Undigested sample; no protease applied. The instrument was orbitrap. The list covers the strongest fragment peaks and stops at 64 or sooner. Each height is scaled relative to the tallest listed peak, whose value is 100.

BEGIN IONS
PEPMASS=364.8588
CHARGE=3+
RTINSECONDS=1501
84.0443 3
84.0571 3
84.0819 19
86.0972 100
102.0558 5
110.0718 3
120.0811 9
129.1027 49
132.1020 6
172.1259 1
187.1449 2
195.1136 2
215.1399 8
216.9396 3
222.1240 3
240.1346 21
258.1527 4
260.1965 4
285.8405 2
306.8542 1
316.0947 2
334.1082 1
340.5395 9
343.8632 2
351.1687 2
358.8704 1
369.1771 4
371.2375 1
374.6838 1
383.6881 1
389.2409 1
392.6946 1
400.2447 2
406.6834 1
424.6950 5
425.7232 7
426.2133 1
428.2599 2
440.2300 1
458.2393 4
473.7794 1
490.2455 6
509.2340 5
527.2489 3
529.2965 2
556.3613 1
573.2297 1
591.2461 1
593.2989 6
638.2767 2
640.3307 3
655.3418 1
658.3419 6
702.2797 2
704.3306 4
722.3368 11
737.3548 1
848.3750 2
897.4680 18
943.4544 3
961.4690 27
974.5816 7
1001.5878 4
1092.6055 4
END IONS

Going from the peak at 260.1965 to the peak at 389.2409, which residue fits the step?
Gap 129.0444: glutamate (E), residue mass 129.0426.

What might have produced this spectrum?
LEKEGM(+15.99)EKI
Match confidence: very high
Not ruled out: none close

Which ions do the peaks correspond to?
132.10 = y1, 260.20 = y2, 389.24 = y3, 593.30 = y5, 722.34 = y6, 425.72 = y7^2+, 490.25 = y8^2+, 704.33 = b6, 961.47 = b8, 529.30 = y5-64, 658.34 = y6-64, 640.33 = b6-64, 897.47 = b8-64, 943.45 = b8-18, 215.14 = a2, 316.09 = int EGM(+15.99)-18, 334.11 = int EGM(+15.99), 84.04 = immonium E-18, 84.08 = immonium K-17, 86.10 = immonium L/I, 102.06 = immonium E

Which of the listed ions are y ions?
y1, y2, y3, y5, y6, y7 and y8.